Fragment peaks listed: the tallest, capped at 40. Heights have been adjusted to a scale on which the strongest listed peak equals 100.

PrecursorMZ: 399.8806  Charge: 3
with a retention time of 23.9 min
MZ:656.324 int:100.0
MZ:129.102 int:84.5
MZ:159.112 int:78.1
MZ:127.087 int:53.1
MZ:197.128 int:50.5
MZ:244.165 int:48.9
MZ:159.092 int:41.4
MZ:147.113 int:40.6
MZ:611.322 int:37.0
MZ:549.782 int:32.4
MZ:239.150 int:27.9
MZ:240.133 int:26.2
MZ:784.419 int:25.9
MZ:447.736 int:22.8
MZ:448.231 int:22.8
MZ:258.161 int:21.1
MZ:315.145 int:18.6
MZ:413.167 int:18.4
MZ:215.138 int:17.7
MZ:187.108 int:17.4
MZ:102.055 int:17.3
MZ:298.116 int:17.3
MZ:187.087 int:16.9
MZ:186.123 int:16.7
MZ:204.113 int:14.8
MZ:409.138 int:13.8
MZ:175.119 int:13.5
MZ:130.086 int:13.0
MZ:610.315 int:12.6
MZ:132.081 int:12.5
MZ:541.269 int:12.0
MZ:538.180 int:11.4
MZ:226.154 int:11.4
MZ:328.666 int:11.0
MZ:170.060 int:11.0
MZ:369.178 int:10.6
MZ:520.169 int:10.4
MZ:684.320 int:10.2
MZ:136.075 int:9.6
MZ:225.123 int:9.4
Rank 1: VWQKPGEEPK, 99%
PTMs: none; Calculated monoisotopic mass: 1196.6190 Da; Precursor mass error: +0.8 ppm; Backbone bonds with an ion: 6 of 9
Fragment annotation: 102.055 -> Imm-E, 129.102 -> y1-H2O, 130.086 -> y1-NH3, 147.113 -> y1, 159.092 -> Imm-W, 187.108 -> y3++, 226.154 -> y2-H2O, 244.165 -> y2, 258.161 -> a2, 328.666 -> y6++, 413.167 -> PGEE internal, 447.736 -> y8-H2O++, 448.231 -> y8-NH3++, 549.782 -> y9++, 656.324 -> y6, 784.419 -> y7

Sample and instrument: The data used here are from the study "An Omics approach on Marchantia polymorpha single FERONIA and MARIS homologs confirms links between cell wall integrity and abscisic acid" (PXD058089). Organism(s): Marchantia polymorpha. The sample: run type: fraction series; material: thallus with rhizoids; pooled conditions: Tak-1, Tak-2, Mpfer-1, Mpmri-1; extract: strong cation exchange fractionation; fraction: SCX fraction 8. Protease: trypsin. Measured on Q Exactive Plus (HCD).